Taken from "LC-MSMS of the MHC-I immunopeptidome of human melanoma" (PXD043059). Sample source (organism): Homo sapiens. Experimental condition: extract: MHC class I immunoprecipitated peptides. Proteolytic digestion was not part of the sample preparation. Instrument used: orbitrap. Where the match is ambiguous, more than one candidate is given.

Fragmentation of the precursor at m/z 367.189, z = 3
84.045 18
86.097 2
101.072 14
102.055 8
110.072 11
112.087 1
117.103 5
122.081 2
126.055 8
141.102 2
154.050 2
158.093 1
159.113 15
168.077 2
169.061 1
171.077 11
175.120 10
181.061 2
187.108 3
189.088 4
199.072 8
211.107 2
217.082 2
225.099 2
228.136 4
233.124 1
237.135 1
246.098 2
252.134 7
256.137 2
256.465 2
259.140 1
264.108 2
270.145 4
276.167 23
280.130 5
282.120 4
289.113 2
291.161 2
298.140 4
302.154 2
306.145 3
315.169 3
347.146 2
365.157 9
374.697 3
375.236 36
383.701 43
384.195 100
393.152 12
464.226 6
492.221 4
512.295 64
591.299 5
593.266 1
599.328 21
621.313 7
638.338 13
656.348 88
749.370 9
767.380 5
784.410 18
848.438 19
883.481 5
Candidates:
1. ESVQGSHVTR	firm
Modified residues: none
Monoisotopic mass: 1098.5418 Da
Taxon: Homo sapiens
Observed mass: 1098.545 Da
Order not shown by the fragments: E1-S2
Annotation: 84.05: E-H2O immonium; 101.07: Q immonium; 102.06: a1+; 110.07: H immonium; 112.09: R-NH3 immonium; 158.09: y1-NH3+; 159.11: int. SV-CO; 175.12: y1+; 187.11: int. SV; 189.09: a2+; 199.07: b2-H2O+; 217.08: b2+; 225.10: int. SH; 228.14: int. VQ; 237.14: int. HV; 259.14: y2-NH3+; 264.11: int. GSH-H2O; 276.17: y2+; 282.12: int. GSH; 291.16: y5-H2O++; 298.14: b3-H2O+; 315.17: int. SVQ; 375.24: y3+; 383.70: y7-H2O++; 384.20: y7-NH3++; 512.30: y4+; 599.33: y5+; 638.34: y6-H2O+; 656.35: y6+; 767.38: y7-NH3+; 784.41: y7+; 883.48: y8+